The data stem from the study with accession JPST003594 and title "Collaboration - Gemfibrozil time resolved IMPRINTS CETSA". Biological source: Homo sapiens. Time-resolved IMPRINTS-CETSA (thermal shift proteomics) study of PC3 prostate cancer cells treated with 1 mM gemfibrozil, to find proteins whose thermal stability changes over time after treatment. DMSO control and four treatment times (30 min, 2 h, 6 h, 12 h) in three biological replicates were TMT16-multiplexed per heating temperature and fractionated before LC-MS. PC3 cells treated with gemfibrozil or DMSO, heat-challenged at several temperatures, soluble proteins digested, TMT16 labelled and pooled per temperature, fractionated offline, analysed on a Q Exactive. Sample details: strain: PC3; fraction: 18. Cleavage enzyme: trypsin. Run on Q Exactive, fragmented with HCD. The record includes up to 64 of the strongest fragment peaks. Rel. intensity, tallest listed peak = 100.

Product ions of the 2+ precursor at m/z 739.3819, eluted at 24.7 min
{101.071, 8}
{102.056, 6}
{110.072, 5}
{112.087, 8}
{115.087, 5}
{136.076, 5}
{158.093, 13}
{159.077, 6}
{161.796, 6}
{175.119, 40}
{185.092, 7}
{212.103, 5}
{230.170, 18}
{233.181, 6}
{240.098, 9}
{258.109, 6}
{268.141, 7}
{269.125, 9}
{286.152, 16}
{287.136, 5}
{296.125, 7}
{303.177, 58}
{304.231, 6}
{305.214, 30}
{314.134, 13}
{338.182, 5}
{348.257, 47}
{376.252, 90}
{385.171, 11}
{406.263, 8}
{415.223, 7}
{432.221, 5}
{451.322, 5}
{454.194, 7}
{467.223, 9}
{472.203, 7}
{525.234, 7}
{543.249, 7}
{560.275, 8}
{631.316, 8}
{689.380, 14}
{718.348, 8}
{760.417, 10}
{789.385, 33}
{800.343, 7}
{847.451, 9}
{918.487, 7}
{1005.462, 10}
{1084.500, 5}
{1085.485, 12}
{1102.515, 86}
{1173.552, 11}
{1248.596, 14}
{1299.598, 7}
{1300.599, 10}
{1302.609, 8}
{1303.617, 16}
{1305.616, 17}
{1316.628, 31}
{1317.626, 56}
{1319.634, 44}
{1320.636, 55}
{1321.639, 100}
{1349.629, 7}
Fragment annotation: 101.071 is immonium Q, 102.056 is immonium E, 112.087 is immonium R-NH3, 158.093 is y1-NH3, 159.077 is int(AS), 175.119 is y1, 185.092 is int(PS), 240.098 is int(QE-H2O), 258.109 is int(QE), 269.125 is int(SAQ-H2O), 286.152 is y2-NH3, 287.136 is int(SAQ), 296.125 is int(PSE-H2O), 303.177 is y2, 305.214 is whole tag, 314.134 is int(PSE), 348.257 is a1, 376.252 is b1, 385.171 is int(PSEA), 432.221 is y3, 472.203 is int(PSEAS), 543.249 is y4-NH3, 560.275 is y4, 631.316 is y5, 689.380 is b4, 718.348 is y6, 760.417 is b5, 789.385 is y7, 847.451 is b6, 918.487 is b7, 1005.462 is y9, 1084.500 is y10-H2O, 1085.485 is y10-NH3, 1102.515 is y10
Sequences that fit:
  [+304.2071]-APSEASAQEQR: confident
Molecular formula: C54[13C]7H101N17[15N]2O23 | Calculated mass: 1476.7493 Da | Precursor mass error: -0.1 ppm | Protein match: rRNA methyltransferase 3, mitochondrial (MRM3, Q9HC36) | Protein positions: 61-71 | Protein's organism: Homo sapiens | Measured neutral mass: 1476.749 Da | Residues the ladder does not order: S3-E4